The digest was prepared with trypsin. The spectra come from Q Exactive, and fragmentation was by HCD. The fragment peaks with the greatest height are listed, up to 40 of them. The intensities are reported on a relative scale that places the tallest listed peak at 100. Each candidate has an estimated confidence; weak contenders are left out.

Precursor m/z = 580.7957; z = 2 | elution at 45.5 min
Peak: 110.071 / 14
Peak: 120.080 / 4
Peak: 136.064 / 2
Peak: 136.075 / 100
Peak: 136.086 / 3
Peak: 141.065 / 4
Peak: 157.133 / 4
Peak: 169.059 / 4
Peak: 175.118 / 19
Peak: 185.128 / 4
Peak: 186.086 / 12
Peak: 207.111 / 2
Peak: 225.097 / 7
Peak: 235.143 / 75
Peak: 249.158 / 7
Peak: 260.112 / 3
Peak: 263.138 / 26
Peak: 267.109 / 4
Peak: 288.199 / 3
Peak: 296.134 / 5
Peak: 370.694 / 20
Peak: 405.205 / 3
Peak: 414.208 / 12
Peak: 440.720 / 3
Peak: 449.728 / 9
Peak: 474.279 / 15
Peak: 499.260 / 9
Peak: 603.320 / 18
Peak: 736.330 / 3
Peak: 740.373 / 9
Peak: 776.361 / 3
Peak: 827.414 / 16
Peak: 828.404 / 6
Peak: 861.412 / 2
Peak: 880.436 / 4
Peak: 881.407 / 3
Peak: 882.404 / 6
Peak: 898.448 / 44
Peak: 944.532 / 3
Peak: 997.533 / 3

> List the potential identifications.
YVASHEWLR
Chance of being right: 99%
Other contenders: none in contention

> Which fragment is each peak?
110.071 immonium H; 136.075 immonium Y; 175.118 y1; 225.097 SH internal; 235.143 a2; 263.138 b2; 267.109 HE internal; 288.199 y2; 296.134 ASH internal; 370.694 y5^2; 405.205 y6-H2O^2; 414.208 y6^2; 440.720 y7-H2O^2; 449.728 y7^2; 474.279 y3; 499.260 y8^2; 603.320 y4; 740.373 y5; 827.414 y6; 880.436 y7-H2O; 898.448 y7